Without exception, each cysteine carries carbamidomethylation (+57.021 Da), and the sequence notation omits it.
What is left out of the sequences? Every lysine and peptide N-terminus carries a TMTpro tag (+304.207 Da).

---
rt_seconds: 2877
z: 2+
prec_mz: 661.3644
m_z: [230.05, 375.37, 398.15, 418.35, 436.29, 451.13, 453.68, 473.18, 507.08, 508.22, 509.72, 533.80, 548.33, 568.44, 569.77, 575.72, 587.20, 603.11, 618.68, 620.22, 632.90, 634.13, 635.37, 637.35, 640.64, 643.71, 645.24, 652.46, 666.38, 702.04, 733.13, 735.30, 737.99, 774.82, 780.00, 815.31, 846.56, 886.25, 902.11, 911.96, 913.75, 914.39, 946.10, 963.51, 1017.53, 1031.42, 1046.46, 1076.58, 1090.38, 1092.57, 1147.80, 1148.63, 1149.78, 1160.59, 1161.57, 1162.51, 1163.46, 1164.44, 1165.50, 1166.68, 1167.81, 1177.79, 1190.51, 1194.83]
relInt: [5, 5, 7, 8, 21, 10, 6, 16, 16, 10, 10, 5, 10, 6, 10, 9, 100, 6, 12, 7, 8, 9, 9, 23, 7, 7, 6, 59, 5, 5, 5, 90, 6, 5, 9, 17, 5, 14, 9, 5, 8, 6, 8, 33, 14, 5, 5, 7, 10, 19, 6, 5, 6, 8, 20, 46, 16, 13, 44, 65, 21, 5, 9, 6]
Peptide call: MALDNGGLAR
Match confidence: 99%
Not ruled out: -
Chemical formula: C49[13C]7H97N15[15N]2O17S; Precursor mass error: -0.2 ppm; Intensity explained: 40%; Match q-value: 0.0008; Precursor neutral mass: 1320.714 Da; Residues the ladder does not order: A9-R10
Fragment ions: 473.18 y5+ | 587.20 y6+ | 815.31 y8+ | 886.25 y9+ | 436.29 b1+ | 507.08 b2+ | 620.22 b3+ | 735.30 b4+ | 963.51 b7+ | 1076.58 b8+ | 398.15 y4-H2O+ | 652.46 precursor-H2O++

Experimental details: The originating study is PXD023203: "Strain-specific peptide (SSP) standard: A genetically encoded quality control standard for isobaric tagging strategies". This one is from Mus musculus. Sample conditions: material: liver; mixed channels: liver from 8 mouse strains (129S1/SvImJ, A/J, C57BL/6J, CAST/EiJ, NOD/ShiLtJ, NZO/HlLtJ, PWK/PhJ, WSB/EiJ). Digestion protease: trypsin. Instrument used: Orbitrap Eclipse. Fragmentation used: CID. Low-resolution MS/MS; allow 0.5 m/z on fragment masses.